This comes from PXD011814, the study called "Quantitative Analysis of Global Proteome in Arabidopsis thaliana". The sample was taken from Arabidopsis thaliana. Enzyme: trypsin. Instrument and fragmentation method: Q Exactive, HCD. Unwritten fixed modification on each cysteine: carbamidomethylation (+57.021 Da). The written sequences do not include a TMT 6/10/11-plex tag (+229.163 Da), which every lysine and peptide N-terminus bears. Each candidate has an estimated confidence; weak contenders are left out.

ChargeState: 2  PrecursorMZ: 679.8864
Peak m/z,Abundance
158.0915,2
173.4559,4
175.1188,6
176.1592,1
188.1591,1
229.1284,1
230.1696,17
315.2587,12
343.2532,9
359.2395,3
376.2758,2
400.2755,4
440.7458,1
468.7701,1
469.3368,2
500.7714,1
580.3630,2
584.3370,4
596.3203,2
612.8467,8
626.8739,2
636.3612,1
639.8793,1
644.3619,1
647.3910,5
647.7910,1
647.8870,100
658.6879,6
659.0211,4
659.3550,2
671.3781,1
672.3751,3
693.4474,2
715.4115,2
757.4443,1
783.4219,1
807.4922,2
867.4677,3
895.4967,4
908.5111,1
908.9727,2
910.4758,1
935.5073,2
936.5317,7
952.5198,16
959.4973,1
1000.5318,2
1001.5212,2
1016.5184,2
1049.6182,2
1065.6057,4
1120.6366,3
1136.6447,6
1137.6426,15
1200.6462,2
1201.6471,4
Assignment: IGPM(ox)LNELAR [high, 99%]
Mods: oxidation on M4; Calculated monoisotopic mass: 1357.7591 Da; Bonds covered: 6 of 9; Observed mass: 1357.758 Da; Order taken from the database: P3-M4, N6-E7, L8-A9
Annotation:
* 175.1188 = y1
* 359.2395 = y3
* 715.4115 = y6
* 959.4973 = y8
* 1016.5184 = y9
* 343.2532 = b1
* 400.2755 = b2
* 644.3619 = b4
* 757.4443 = b5
* 1000.5318 = b7
* 158.0915 = y1-NH3
* 229.1284 = y2-NH3
* 895.4967 = y8-CH4SO
* 952.5198 = y9-CH4SO
* 580.3630 = b4-CH4SO
* 693.4474 = b5-CH4SO
* 807.4922 = b6-CH4SO
* 936.5317 = b7-CH4SO
* 1049.6182 = b8-CH4SO
* 315.2587 = a1
* 469.3368 = a3
* 647.8870 = parent-CH4SO^2
* 671.3781 = parent-NH3^2
* 230.1696 = intact tag